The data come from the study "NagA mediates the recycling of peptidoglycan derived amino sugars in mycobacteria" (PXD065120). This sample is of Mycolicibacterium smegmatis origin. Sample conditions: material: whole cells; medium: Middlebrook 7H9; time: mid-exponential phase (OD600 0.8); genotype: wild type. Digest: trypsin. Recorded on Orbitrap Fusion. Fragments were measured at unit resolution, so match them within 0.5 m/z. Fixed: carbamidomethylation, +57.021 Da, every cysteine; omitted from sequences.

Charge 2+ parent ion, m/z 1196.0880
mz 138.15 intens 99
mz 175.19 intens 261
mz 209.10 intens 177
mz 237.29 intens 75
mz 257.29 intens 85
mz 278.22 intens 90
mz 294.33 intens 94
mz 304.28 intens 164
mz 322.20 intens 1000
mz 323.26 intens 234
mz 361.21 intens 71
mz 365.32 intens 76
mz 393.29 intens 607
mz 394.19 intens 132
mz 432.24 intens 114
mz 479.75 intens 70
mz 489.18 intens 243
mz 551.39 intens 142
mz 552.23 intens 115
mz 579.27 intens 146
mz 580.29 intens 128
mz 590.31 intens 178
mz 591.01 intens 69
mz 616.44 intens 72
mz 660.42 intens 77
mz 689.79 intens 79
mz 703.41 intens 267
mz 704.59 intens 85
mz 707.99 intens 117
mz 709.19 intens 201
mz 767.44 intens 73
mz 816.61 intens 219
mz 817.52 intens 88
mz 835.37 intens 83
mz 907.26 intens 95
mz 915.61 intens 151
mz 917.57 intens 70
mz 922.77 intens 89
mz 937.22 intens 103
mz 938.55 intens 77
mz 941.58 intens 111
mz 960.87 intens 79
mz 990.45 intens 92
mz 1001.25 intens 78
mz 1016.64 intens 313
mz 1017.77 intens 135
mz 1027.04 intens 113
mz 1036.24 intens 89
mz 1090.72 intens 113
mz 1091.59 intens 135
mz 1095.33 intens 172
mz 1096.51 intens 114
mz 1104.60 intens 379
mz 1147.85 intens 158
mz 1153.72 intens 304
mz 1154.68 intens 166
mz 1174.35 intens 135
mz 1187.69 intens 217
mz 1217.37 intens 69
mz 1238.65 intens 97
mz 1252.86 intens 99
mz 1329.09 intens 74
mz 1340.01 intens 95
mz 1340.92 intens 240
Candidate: ALHAWENDDSVHTVLLTGAGER
Estimated probability: 0.99
Modifications: none
Theoretical neutral mass: 2390.1615 Da
Precursor error: -0.0 ppm
Matched intensity: 53%
Source protein: 3-hydroxyisobutyryl-CoA hydrolase (echA9, I7GDU3)
Residues: 40-61
Organism: Mycolicibacterium smegmatis
Ions assigned: 175.19 (y1), 294.33 (a3), 304.28 (b3-H2O or y2), 322.20 (b3), 361.21 (y3), 365.32 (a4), 393.29 (b4), 394.19 (b4 13C), 432.24 (y4), 489.18 (y5), 551.39 (a5), 579.27 (b5), 590.31 (y6), 703.41 (y7), 704.59 (y7 13C), 816.61 (y8), 817.52 (y8 13C), 907.26 (y17^2), 915.61 (y9), 1016.64 (y10), 1017.77 (y10 13C), 1153.72 (y11), 1154.68 (y11 13C), 1238.65 (b11), 1252.86 (y12)